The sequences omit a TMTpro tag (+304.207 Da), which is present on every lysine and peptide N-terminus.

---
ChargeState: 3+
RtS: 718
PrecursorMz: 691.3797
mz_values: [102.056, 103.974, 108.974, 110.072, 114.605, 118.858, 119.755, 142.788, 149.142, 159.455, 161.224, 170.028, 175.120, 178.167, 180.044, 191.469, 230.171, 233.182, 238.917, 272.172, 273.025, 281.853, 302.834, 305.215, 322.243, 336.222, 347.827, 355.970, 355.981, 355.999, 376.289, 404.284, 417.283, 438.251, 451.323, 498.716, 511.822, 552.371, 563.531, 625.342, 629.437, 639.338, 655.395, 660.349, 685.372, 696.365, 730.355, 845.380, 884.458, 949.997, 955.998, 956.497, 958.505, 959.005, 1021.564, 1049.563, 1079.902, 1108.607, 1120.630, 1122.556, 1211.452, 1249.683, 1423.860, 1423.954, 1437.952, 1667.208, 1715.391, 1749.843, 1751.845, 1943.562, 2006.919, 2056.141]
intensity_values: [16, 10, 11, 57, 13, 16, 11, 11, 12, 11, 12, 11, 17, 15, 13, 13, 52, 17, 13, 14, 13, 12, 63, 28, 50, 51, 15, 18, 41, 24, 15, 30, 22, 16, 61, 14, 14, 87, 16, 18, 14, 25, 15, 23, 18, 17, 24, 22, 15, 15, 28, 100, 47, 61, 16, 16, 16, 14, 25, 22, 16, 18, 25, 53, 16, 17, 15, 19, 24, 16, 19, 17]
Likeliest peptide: VREGESSVENETK
Certainty: 99%
Modified residues: only the fixed ones
Molecular formula: C74[13C]14H148N20[15N]4O32
Share of listed intensity explained: 20%
Backbone bonds with an ion: 7 of 12
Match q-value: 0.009
Protein: Caveolae-associated protein 2 (Cavin2, Q63918)
Protein's organism: Mus musculus
Stretches of unproven order: R2-E5, V8-E9
Matched peaks: immonium E 102.056; whole tag 305.215; a1+ 376.289; b1+ 404.284; b5++ 438.251; y1+ 451.323; y2+ 552.371; b9++ 639.338; prec-H2O+++ 685.372; b10++ 696.365; a7+ 1021.564; b7+ 1049.563

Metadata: Derived from Mus musculus. The study examines how protein solubility (the insoluble proteome) changes in mouse white adipose tissue with aging. Soluble and insoluble tissue fractions were labeled with 18-plex TMT, pooled into one mix, and analyzed as a series of basic pH reverse phase fractions. Experimental condition: run type: fraction series; material: white adipose tissue; fraction: basic pH reverse phase fraction 12. The proteins were cleaved with trypsin. Spectra were acquired by HCD fragmentation; the instrument was Q Exactive HF.